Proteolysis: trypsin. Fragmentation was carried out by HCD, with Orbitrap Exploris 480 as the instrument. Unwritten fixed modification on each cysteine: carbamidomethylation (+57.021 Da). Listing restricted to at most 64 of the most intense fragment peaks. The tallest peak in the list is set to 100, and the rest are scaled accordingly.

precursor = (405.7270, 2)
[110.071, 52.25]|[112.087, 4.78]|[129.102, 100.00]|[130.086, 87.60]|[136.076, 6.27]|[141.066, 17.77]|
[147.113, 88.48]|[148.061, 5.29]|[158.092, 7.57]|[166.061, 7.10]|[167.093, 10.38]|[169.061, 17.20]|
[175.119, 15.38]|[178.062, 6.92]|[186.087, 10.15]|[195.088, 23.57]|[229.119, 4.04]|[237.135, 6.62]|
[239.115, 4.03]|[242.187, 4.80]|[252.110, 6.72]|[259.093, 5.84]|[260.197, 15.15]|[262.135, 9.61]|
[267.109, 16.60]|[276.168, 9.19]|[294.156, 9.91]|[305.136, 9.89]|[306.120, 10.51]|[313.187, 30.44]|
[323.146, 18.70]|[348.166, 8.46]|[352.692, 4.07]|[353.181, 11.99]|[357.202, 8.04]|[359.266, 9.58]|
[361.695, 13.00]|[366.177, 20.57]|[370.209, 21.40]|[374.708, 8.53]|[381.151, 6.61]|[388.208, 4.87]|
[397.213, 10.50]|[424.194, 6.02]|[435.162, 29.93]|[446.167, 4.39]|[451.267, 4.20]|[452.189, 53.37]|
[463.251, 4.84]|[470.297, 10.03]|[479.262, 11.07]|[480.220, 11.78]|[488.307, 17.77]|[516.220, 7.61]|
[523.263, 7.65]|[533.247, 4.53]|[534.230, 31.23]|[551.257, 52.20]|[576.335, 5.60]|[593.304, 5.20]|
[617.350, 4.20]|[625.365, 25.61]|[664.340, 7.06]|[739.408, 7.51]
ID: ANHEVIK
Confidence in the match: 99%
Formula: C35H59N11O11; Precursor error: -0.1 ppm; Cleavages seen: 6 of 6; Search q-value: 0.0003; Residues the ladder does not order: none
Peak assignments: 129.102 = y1-H2O; 147.113 = y1; 130.086 = y1-NH3; 452.189 = b4; 110.071 = imm. H; 551.257 = b5; 534.230 = b5-NH3; 313.187 = y5(2+); 435.162 = b4-NH3; 625.365 = y5; 370.209 = y6(2+); 366.177 = int(HEV); 323.146 = b3; 488.307 = y4; 169.061 = b2-NH3; 267.109 = int(HE); 260.197 = y2; 361.695 = y6-NH3(2+); 480.220 = int(NHEV); 479.262 = int(HEVI); 306.120 = b3-NH3; 397.213 = p-NH3(2+); 186.087 = b2; 470.297 = y4-H2O; 305.136 = b3-H2O; 359.266 = y3; 348.166 = int(HEV-H2O); 523.263 = a5; 158.092 = a2; 739.408 = y6; 664.340 = b6; 252.110 = int(NH); 381.151 = int(NHE); 424.194 = a4; 242.187 = y2-H2O; 533.247 = b5-H2O; 229.119 = int(EV); 239.115 = int(HE-CO)